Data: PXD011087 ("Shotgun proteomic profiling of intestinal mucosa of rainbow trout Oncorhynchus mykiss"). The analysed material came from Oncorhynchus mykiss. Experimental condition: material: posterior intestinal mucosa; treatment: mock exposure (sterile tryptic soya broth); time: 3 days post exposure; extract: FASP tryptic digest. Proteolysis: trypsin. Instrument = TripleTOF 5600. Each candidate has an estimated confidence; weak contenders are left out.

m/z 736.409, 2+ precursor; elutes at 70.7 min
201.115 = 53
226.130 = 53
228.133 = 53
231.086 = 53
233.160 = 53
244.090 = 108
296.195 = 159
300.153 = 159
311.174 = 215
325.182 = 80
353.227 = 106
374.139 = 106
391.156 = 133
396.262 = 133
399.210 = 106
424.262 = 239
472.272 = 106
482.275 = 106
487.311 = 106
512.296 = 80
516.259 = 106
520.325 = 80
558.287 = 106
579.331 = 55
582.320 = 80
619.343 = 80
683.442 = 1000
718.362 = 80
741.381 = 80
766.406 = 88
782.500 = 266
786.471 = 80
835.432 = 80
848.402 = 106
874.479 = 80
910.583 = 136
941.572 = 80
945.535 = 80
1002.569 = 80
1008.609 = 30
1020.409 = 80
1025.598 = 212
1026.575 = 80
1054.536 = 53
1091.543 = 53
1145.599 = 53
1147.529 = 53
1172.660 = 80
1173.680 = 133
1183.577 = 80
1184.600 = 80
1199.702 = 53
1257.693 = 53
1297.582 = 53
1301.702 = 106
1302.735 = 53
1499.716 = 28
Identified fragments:
296.195 → int VPV
300.153 → b3
325.182 → int QVP
391.156 → int FDQ
683.442 → y6
1025.598 → y9
1172.660 → y10
1301.702 → y11
Ranking:
1. GIEFDQVPVNLIK, probability 99%
Modified residues: none
Elemental formula: C68H110N16O20
Monoisotopic mass: 1470.8082 Da
Neutral mass: 1470.803 Da